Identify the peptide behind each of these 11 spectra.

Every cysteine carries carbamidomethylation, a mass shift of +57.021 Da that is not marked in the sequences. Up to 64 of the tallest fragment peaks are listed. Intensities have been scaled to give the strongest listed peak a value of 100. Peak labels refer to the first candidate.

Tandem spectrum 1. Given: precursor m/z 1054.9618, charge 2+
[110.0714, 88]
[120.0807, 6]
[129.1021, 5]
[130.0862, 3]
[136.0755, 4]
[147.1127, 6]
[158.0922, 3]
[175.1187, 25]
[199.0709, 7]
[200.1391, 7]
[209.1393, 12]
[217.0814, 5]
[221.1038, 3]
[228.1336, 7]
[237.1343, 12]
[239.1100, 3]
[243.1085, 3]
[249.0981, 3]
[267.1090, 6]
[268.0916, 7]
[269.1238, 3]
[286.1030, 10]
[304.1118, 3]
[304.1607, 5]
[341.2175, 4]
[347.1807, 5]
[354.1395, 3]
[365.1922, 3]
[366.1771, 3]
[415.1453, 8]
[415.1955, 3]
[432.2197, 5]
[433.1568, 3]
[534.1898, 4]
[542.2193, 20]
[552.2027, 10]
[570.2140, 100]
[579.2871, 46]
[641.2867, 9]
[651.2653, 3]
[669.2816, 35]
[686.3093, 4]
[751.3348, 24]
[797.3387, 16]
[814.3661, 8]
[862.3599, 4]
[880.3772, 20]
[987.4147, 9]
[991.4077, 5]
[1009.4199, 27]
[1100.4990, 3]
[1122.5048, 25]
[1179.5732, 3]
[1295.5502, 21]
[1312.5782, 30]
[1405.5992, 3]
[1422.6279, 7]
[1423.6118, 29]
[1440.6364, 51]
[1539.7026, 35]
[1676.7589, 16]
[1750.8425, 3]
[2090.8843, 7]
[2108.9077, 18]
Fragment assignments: 110.0714 imm. H | 120.0807 imm. F | 158.0922 y1-NH3 | 175.1187 y1 | 304.1607 y2 | 354.1395 internal SEH | 365.1922 internal HVQ | 366.1771 internal EHV | 415.1955 y3-NH3 | 432.2197 y3 | 542.2193 b5 | 579.2871 y4 | 641.2867 b6 | 751.3348 y6 | 862.3599 y7-H2O | 880.3772 y7 | 987.4147 b8 | 991.4077 y8-H2O | 1009.4199 y8 | 1100.4990 b9 | 1122.5048 y9 | 2108.9077 prec
Peptide: STSEHVQW[Dioxidation]LEEGDFQER - strong, 90%
Mass error: +0.4 ppm
Backbone bonds with an ion: 10 of 16

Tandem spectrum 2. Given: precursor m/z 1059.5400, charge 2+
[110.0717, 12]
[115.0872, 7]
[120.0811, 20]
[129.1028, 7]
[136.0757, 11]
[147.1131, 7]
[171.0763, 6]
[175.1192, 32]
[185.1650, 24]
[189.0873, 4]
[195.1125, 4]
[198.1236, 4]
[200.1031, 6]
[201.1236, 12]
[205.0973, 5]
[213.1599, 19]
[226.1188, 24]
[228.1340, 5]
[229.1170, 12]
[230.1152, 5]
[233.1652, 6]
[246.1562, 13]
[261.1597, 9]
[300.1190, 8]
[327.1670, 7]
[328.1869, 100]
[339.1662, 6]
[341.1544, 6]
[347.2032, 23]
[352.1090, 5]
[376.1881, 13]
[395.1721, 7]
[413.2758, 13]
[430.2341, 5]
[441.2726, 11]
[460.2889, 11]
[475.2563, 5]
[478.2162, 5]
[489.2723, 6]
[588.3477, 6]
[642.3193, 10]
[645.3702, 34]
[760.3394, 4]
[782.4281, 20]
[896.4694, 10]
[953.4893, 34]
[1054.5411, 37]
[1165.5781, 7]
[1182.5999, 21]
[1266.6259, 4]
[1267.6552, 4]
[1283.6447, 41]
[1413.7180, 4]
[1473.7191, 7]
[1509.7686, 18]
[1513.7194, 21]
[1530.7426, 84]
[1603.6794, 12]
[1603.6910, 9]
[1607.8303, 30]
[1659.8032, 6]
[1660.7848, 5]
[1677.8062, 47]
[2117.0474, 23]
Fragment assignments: 110.0717 imm. H | 120.0811 imm. F | 175.1192 y1 | 185.1650 a2 | 201.1236 internal DL-CO | 205.0973 internal FG | 213.1599 b2 | 229.1170 internal DL | 230.1152 internal TQ | 233.1652 internal LF-CO | 246.1562 y2 | 261.1597 internal LF | 328.1869 b3 | 347.2032 y3 | 376.1881 internal DLF | 395.1721 internal FGW[Trp->Kynurenin] | 413.2758 a4 | 441.2726 b4 | 460.2889 y4 | 475.2563 internal VDLF | 588.3477 b5 | 642.3193 y12++ | 645.3702 b6 | 782.4281 y7 | 896.4694 y8 | 953.4893 y9 | 1054.5411 y10 | 1165.5781 b10 | 1182.5999 y11 | 1266.6259 y12-NH3 | 1283.6447 y12 | 1473.7191 b13 | 1513.7194 b14-NH3 | 1530.7426 b14 | 1659.8032 y15-H2O | 1660.7848 y15-NH3 | 1677.8062 y15
Peptide: LVDLFGW[Trp->Kynurenin]TQTGNHGQITAR - strong, 90%
Mass error: +0.0 ppm
Backbone bonds with an ion: 17 of 18

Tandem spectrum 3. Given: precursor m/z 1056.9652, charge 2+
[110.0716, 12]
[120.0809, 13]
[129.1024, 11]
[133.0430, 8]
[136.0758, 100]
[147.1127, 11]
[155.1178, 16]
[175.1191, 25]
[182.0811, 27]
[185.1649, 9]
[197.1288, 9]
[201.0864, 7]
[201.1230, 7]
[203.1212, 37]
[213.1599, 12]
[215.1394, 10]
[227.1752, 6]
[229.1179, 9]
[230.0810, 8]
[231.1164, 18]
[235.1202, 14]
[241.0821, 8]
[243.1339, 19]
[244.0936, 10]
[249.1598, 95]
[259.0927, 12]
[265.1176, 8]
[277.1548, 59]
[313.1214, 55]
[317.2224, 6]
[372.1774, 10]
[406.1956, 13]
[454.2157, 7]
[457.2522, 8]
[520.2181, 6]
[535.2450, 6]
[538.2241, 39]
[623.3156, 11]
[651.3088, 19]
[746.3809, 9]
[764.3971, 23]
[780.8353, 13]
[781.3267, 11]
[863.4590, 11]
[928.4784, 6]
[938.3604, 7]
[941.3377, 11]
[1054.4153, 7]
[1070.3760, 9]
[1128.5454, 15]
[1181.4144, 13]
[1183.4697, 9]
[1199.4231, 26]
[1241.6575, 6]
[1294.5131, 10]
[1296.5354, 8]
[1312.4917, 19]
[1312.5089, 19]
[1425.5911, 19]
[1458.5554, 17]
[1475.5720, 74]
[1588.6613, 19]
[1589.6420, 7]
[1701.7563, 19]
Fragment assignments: 110.0716 imm. H | 133.0430 imm. C(cam) | 136.0758 imm. Y | 182.0811 y1 | 185.1649 internal LV-CO | 201.1230 internal DI-CO | 203.1212 internal VM-CO | 213.1599 internal LV | 215.1394 internal LE-CO | 227.1752 internal IL | 229.1179 internal DI | 231.1164 internal VM | 235.1202 internal PH | 241.0821 internal EE-H2O | 243.1339 internal LE | 244.0936 internal NE | 249.1598 a2 | 259.0927 internal EE | 277.1548 b2 | 313.1214 y2 | 372.1774 internal LEE | 406.1956 b3 | 535.2450 b4 | 538.2241 internal PHTSD | 651.3088 internal PHTSDI | 780.8353 y13-H2O++ | 781.3267 y13-NH3++ | 938.3604 b7 | 1458.5554 b12-NH3 | 1475.5720 b12 | 1588.6613 b13 | 1589.6420 b13 isotope | 1701.7563 b14
Peptide: YLEECNEPHTSDILVMY - very strong, 99%
Mass error: -1.0 ppm
Backbone bonds with an ion: 9 of 16

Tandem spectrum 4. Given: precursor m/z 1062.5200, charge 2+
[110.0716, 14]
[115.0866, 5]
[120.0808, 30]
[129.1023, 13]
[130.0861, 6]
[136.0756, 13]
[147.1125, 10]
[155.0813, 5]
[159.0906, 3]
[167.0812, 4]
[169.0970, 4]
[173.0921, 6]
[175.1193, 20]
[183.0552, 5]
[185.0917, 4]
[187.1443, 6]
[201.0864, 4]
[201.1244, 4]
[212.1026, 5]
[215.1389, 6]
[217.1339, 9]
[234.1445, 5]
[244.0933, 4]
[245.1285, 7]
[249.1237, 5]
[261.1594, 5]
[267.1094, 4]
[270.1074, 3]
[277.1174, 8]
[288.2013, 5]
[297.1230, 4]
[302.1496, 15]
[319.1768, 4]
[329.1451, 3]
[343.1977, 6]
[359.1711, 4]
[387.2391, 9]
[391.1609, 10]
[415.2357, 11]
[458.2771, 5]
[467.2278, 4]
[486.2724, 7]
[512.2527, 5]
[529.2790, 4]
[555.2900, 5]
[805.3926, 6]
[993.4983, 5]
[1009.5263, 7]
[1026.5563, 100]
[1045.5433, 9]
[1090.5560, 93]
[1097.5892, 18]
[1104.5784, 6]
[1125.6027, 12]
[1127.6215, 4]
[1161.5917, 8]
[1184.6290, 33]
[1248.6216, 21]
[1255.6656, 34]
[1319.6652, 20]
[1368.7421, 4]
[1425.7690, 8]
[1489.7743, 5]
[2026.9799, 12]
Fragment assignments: 120.0808 imm. F | 175.1193 y1 | 249.1237 a2 | 277.1174 b2 | 288.2013 y2 | 302.1496 internal PFG | 343.1977 internal LASA | 359.1711 internal NPF | 391.1609 b3 | 415.2357 internal PFGL | 486.2724 internal PFGLA | 805.3926 b7 | 993.4983 y9 | 1026.5563 y10-CH4SO | 1090.5560 y10 | 1097.5892 y11-CH4SO | 1161.5917 y11 | 1184.6290 y12-CH4SO | 1248.6216 y12 | 1255.6656 y13-CH4SO | 1319.6652 y13 | 1368.7421 y14-CH4SO | 1425.7690 y15-CH4SO | 1489.7743 y15
Peptide: FENPFGLASAPPTTSTAM[Oxidation]IR - strong, 95%
Mass error: -4.8 ppm
Backbone bonds with an ion: 10 of 19

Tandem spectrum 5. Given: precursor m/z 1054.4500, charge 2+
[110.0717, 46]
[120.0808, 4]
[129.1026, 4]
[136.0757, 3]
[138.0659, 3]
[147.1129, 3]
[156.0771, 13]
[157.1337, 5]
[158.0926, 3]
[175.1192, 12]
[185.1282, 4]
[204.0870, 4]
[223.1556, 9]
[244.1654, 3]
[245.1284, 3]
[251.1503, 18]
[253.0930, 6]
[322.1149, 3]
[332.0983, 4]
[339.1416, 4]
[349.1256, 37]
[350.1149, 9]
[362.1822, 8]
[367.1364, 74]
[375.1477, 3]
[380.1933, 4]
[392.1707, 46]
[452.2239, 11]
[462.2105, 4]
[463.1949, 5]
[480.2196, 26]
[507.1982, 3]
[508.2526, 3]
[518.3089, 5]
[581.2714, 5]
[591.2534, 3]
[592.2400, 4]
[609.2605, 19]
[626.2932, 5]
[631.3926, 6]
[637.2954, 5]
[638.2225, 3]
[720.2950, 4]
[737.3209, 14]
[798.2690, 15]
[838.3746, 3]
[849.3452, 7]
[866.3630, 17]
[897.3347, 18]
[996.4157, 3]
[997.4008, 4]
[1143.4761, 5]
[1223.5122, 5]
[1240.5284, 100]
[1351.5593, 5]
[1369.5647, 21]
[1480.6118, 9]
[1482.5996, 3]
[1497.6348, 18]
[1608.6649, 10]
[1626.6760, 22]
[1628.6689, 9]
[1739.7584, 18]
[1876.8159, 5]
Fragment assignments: 110.0717 imm. H | 120.0808 imm. F | 158.0926 y1-NH3 | 175.1192 y1 | 223.1556 internal HL-CO | 245.1284 internal PF | 251.1503 internal HL | 253.0930 internal DH | 339.1416 a3 | 349.1256 b3-H2O | 362.1822 internal HLE-H2O | 367.1364 b3 | 375.1477 y3-NH3 | 380.1933 internal HLE | 392.1707 y3 | 452.2239 a4 | 462.2105 b4-H2O | 463.1949 b4-NH3 | 480.2196 b4 | 507.1982 y4 | 508.2526 internal HLEQ | 581.2714 a5 | 591.2534 b5-H2O | 592.2400 b5-NH3 | 609.2605 b5 | 720.2950 b6-NH3 | 737.3209 b6 | 798.2690 y6 | 838.3746 a7 | 849.3452 b7-NH3 | 866.3630 b7 | 897.3347 y7 | 996.4157 y8 | 1143.4761 y9 | 1223.5122 y10-NH3 | 1240.5284 y10 | 1351.5593 y11-H2O | 1369.5647 y11 | 1480.6118 y12-NH3 | 1497.6348 y12 | 1608.6649 y13-H2O | 1626.6760 y13 | 1739.7584 y14 | 1876.8159 y15
Peptide: NDHLEQEPFVVCMDCGR via the M+2 peak - very strong, 99%
Backbone bonds with an ion: 13 of 16

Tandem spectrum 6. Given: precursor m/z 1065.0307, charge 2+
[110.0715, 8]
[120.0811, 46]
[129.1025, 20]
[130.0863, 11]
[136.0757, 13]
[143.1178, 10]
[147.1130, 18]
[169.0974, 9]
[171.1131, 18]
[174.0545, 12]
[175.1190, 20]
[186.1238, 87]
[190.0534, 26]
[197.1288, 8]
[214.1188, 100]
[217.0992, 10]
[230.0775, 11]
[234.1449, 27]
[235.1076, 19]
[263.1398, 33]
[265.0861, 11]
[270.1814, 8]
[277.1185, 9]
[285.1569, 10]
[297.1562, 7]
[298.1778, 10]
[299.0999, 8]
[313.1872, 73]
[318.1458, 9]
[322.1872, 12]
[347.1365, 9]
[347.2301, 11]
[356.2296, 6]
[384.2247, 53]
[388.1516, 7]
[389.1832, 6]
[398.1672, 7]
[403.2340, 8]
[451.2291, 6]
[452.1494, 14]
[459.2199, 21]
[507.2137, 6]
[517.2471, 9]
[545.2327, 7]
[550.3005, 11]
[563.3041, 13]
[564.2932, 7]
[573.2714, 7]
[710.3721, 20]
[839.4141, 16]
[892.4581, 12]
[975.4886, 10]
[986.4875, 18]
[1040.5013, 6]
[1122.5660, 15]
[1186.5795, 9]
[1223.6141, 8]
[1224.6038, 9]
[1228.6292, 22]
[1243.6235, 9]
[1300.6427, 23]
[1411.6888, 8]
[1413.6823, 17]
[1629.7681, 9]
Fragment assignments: 120.0811 imm. F | 129.1025 y1-H2O | 130.0863 y1-NH3 | 143.1178 internal VA-CO | 147.1130 y1 | 171.1131 internal VA | 186.1238 a2 | 214.1188 b2 | 217.0992 internal FS-H2O | 234.1449 y2 | 235.1076 internal FS | 270.1814 internal VVA | 277.1185 internal FE | 313.1872 b3 | 318.1458 internal VW[Dioxidation] | 347.1365 internal W[Dioxidation]Q | 347.2301 y3 | 356.2296 a4 | 384.2247 b4 | 389.1832 internal AVW[Dioxidation] | 517.2471 internal AVW[Dioxidation]Q | 563.3041 y5 | 710.3721 y6 | 839.4141 y7 | 986.4875 y8 | 1243.6235 y11 | 1300.6427 y12
Peptide: NVVAVW[Dioxidation]QGGSIFEFSEISK - strong, 90%
Mass error: -0.4 ppm
Backbone bonds with an ion: 12 of 18

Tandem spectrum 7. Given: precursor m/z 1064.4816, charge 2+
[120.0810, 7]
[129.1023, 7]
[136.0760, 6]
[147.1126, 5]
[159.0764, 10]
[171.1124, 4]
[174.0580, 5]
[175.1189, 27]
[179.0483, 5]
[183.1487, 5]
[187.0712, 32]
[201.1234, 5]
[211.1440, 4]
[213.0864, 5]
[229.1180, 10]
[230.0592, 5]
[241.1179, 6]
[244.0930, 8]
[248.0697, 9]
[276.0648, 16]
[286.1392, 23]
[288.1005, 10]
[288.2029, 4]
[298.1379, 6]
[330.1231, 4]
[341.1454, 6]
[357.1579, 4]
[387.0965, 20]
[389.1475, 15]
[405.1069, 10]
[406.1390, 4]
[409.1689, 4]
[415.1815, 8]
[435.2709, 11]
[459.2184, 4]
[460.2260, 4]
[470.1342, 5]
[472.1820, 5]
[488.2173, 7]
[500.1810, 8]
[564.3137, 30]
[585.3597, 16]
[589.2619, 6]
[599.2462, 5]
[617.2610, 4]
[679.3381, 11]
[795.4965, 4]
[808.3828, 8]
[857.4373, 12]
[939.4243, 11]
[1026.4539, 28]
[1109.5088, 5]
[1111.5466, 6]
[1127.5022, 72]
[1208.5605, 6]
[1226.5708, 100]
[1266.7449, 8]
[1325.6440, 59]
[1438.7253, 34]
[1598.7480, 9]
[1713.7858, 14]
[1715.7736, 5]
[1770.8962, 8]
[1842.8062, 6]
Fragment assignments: 120.0810 imm. F | 159.0764 a2 | 171.1124 internal AV | 175.1189 y1 | 187.0712 b2 | 201.1234 internal VT | 229.1180 internal VE | 248.0697 internal N[Deamidated]C-CO | 276.0648 internal N[Deamidated]C | 286.1392 b3 | 288.2029 y2 | 387.0965 internal EN[Deamidated]C-H2O | 389.1475 internal N[Deamidated]CL | 405.1069 internal EN[Deamidated]C | 415.1815 b4 | 435.2709 y3 | 488.2173 internal N[Deamidated]CLV | 564.3137 y4 | 679.3381 y5 | 808.3828 y6 | 939.4243 y7 | 1026.4539 y8 | 1127.5022 y9 | 1208.5605 y10-H2O | 1226.5708 y10 | 1325.6440 y11 | 1438.7253 y12 | 1598.7480 y13 | 1713.7858 y14
Peptide: DAVEN[Deamidated]CLVVTSMEDEFIR - very strong, 99%
Mass error: -0.6 ppm
Backbone bonds with an ion: 16 of 17

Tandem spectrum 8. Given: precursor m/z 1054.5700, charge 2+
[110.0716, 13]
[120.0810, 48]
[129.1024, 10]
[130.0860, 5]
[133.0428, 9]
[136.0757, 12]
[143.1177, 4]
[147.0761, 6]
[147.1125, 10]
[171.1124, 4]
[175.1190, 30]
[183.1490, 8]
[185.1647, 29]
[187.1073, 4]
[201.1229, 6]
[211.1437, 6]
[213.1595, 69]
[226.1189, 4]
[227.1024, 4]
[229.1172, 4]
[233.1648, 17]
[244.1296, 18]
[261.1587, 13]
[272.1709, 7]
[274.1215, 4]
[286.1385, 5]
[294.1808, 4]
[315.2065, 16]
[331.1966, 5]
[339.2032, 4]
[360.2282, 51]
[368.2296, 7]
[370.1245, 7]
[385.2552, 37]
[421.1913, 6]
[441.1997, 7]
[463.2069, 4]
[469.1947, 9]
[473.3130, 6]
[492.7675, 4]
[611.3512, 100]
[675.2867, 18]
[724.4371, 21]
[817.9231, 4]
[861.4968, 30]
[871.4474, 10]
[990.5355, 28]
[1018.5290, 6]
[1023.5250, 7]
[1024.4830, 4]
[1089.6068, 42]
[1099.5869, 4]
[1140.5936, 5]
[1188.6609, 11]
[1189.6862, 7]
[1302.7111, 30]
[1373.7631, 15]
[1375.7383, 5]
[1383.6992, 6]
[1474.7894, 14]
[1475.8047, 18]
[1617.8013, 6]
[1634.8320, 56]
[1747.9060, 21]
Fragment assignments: 110.0716 imm. H | 120.0810 imm. F | 133.0428 imm. C(cam) | 175.1190 y1 | 183.1490 internal IP-CO | 185.1647 a2 | 201.1229 internal VE-CO | 211.1437 internal IP | 213.1595 b2 | 227.1024 internal PE | 229.1172 internal VE | 233.1648 internal LF-CO | 261.1587 internal LF | 274.1215 internal IC | 360.2282 b3 | 368.2296 y3-NH3 | 385.2552 y3 | 421.1913 internal FIC | 473.3130 b4 | 611.3512 y5 | 724.4371 y6 | 817.9231 y14++ | 861.4968 y7 | 990.5355 y8 | 1018.5290 b9 | 1089.6068 y9 | 1099.5869 b10-H2O | 1188.6609 y10 | 1302.7111 y11 | 1373.7631 y12 | 1383.6992 b12 | 1474.7894 y13 | 1475.8047 y13 isotope | 1617.8013 y14-NH3 | 1634.8320 y14 | 1747.9060 y15
Peptide: VLFICTANVVEHIPEPLR via the M+1 peak - very strong, 99%
Backbone bonds with an ion: 14 of 17

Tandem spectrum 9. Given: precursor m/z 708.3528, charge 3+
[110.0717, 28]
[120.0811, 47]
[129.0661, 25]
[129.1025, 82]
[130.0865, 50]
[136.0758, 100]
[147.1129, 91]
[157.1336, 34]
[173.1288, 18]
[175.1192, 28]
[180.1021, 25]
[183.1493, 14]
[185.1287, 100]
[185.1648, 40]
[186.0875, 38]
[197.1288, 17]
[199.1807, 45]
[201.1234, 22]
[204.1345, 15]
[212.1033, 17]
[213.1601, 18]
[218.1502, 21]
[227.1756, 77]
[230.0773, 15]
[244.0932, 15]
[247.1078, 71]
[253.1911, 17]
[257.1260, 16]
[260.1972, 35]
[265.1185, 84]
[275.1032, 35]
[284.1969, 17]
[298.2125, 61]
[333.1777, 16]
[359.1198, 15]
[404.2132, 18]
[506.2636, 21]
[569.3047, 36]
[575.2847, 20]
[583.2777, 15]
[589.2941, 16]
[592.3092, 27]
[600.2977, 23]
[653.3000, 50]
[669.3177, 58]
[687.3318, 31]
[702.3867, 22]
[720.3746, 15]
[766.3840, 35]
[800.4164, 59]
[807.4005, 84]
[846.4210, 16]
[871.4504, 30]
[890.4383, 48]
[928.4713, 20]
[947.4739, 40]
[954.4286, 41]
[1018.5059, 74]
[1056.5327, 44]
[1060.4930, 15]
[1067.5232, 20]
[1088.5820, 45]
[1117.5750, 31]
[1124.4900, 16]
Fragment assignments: 129.1025 y1-H2O | 130.0865 y1-NH3 | 147.1129 y1 | 257.1260 internal AGQ | 260.1972 y2 | 359.1198 internal DEN | 575.2847 y4-NH3 | 583.2777 b5-NH3 | 589.2941 y9-H2O++ | 592.3092 y4 | 600.2977 b5 | 669.3177 b6-H2O | 687.3318 b6 | 720.3746 y5 | 766.3840 b14++ | 800.4164 b7 | 807.4005 y6 | 871.4504 b8 | 890.4383 y7-CH4SO | 928.4713 b9 | 954.4286 y7 | 1056.5327 b10 | 1067.5232 y8
Peptide: KDENLSLAGQLM[Oxidation]SQW[Dioxidation]NIK - strong, 90%
Mass error: +0.0 ppm
Backbone bonds with an ion: 12 of 17

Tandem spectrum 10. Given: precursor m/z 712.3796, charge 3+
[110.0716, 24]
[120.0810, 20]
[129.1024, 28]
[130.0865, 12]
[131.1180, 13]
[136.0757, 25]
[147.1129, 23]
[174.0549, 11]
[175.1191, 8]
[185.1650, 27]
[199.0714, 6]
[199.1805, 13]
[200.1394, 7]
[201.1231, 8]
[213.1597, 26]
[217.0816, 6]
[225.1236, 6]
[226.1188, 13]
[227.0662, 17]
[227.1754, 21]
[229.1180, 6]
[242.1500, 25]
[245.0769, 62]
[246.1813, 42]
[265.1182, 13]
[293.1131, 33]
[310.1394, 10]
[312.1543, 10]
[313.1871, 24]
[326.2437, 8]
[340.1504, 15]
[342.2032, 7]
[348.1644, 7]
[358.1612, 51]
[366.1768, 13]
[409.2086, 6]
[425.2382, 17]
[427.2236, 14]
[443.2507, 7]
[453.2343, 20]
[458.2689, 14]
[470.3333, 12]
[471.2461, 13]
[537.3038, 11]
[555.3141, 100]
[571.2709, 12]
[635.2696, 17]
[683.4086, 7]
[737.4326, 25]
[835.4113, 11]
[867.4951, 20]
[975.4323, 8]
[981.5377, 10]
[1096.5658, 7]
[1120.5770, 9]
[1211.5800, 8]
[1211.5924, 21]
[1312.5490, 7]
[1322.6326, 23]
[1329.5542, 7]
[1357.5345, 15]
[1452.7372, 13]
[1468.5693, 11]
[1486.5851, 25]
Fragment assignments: 129.1024 y1-H2O | 130.0865 y1-NH3 | 147.1129 y1 | 185.1650 internal LV-CO | 199.1805 internal LI-CO | 201.1231 internal DL-CO | 213.1597 internal LV | 217.0816 a2 | 227.0662 b2-H2O | 227.1754 internal LI | 229.1180 internal DL | 242.1500 internal LQ | 245.0769 b2 | 246.1813 y2 | 310.1394 internal PPD | 312.1543 internal PDV | 313.1871 internal PSK | 326.2437 internal ILV | 340.1504 b3-H2O | 342.2032 internal DLI | 358.1612 b3 | 409.2086 internal PPDV | 427.2236 internal NPSK | 443.2507 a4 | 453.2343 b4-H2O | 471.2461 b4 | 537.3038 y5-H2O | 555.3141 y5 | 867.4951 y8 | 981.5377 y9 | 1096.5658 y10 | 1211.5924 y11 | 1322.6326 y12-NH3
Peptide: EDLILVLQN[Deamidated]DNPSKPPDVK - very strong, 98%
Mass error: +0.6 ppm
Backbone bonds with an ion: 10 of 18

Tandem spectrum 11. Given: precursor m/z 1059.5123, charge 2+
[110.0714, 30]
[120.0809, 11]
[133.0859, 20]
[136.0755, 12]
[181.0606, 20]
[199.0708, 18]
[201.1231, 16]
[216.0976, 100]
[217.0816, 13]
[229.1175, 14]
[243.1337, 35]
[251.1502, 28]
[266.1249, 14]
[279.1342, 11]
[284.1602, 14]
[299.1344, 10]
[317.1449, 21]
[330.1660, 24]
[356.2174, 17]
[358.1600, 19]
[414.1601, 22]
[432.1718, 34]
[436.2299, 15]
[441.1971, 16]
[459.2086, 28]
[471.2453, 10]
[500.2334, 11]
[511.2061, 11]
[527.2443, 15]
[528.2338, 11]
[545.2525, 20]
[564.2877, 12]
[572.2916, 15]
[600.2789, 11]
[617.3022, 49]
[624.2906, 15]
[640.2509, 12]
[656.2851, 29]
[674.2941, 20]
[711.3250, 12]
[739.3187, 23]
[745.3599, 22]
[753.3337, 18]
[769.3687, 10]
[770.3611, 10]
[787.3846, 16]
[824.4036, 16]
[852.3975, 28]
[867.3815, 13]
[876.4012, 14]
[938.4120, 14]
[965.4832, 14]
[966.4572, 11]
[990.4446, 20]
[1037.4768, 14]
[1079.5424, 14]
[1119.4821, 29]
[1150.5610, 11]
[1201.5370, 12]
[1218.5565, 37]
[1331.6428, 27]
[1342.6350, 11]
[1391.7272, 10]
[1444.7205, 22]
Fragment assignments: 110.0714 imm. H | 136.0755 imm. Y | 199.0708 b2-NH3 | 201.1231 internal DL-CO | 216.0976 b2 | 217.0816 internal TD | 229.1175 internal DL | 243.1337 internal LE | 251.1502 internal HL | 266.1249 internal GAH | 299.1344 b3-H2O | 317.1449 b3 | 330.1660 internal TDL | 356.2174 internal LEL | 358.1600 internal DLE | 414.1601 b4-H2O | 432.1718 b4 | 436.2299 internal AHLN | 459.2086 internal TDLE | 471.2453 internal DLEL | 527.2443 b5-H2O | 528.2338 b5-NH3 | 545.2525 b5 | 600.2789 y5-NH3 | 617.3022 y5 | 656.2851 b6-H2O | 674.2941 b6 | 745.3599 y7 | 769.3687 b7-H2O | 770.3611 b7-NH3 | 787.3846 b7 | 876.4012 y8 | 990.4446 y9 | 1119.4821 y10 | 1201.5370 y11-NH3 | 1218.5565 y11 | 1331.6428 y12 | 1444.7205 y13
Peptide: SQTDLELLVENMGAHLNAY - very strong, 99%
Mass error: +0.1 ppm
Backbone bonds with an ion: 12 of 18

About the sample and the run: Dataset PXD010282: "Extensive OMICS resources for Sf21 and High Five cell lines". Species listed for the study: Spodoptera frugiperda and Trichoplusia ni. The digesting enzyme was trypsin. Fragment peaks have been charge-reduced to 1+ wherever their charge could be determined.